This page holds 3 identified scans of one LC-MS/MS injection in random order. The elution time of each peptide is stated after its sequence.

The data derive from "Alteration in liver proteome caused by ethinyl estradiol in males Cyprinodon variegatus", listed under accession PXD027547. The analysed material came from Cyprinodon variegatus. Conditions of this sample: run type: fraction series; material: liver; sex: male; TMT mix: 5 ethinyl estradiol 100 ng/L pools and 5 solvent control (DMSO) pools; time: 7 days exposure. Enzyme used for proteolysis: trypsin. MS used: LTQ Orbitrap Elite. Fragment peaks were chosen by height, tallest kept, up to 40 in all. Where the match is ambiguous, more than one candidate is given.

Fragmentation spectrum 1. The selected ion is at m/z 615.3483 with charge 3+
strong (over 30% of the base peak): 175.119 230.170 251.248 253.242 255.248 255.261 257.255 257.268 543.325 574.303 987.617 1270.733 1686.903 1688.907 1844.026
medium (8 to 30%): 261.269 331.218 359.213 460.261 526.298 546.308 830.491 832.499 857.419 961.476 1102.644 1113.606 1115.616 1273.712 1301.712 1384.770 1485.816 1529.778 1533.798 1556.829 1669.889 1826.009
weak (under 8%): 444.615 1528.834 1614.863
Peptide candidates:
#1 (tmt)-ETNPADSK(tmt)PGTIR, probability 99%
Ion assignments: {"y(1)+": 175.119, "y(5)+": 543.325, "y(7)+": 987.617, "y(8)+": 1102.644, "y(10)+": 1270.733, "y(11)+": 1384.770, "y(12)+": 1485.816, "b(1)+": 359.213, "b(2)+": 460.261, "b(3)+": 574.303, "b(6)+": 857.419, "b(8)+": 1301.712, "b(11)+": 1556.829, "y(5)-NH3+": 526.298, "a(1)+": 331.218, "a(3)+": 546.308, "a(8)+": 1273.712, "a(11)+": 1528.834, "prec+": 1844.026, "intact tag": 230.170}
RT (min): 61.6

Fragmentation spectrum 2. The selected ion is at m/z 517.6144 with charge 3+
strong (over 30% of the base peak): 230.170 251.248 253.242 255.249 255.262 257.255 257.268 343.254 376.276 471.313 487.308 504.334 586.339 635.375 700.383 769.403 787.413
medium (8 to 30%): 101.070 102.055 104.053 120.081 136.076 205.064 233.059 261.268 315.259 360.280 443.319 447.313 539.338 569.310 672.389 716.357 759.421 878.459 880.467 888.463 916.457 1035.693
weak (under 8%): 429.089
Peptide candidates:
#1 (tmt)-LQN(deam)NSEMQK(tmt), probability 98%
Ion assignments: {"y(1)+": 376.276, "y(2)+": 504.334, "y(3)+": 635.375, "b(1)+": 343.254, "b(2)+": 471.313, "b(3)+": 586.339, "b(4)+": 700.383, "b(5)+": 787.413, "b(6)+": 916.457, "y(2)-NH3+": 487.308, "b(3)-NH3+": 569.310, "b(5)-H2O+": 769.403, "a(1)+": 315.259, "a(2)+": 443.319, "a(4)+": 672.389, "a(5)+": 759.421, "a(6)+": 888.463, "Q immonium": 101.070, "E immonium": 102.055, "M immonium": 104.053, "intact tag": 230.170}
RT (min): 77.2

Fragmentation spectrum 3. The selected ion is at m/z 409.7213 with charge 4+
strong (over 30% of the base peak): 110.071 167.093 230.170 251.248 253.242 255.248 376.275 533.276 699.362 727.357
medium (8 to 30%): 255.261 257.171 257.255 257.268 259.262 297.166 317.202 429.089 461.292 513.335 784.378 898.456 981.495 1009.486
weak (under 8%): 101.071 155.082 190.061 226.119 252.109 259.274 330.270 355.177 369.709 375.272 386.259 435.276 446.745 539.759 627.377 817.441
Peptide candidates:
#1 (tmt)-STDH(cam)GPQNHK(tmt), probability 90%
Ion assignments: {"y(1)+": 376.275, "y(2)+": 513.335, "y(2)++": 257.171, "y(3)+": 627.377, "b(1)+": 317.202, "b(3)+": 533.276, "b(4)+": 727.357, "b(5)+": 784.378, "b(7)+": 1009.486, "y(4)-NH3++": 369.709, "y(6)-NH3++": 446.745, "b(4)-H2O++": 355.177, "a(4)+": 699.362, "a(7)+": 981.495, "int(GP)": 155.082, "int(PQ)": 226.119, "int(H(cam)G)": 252.109, "Q immonium": 101.071, "H immonium": 110.071, "intact tag": 230.170}
RT (min): 28.8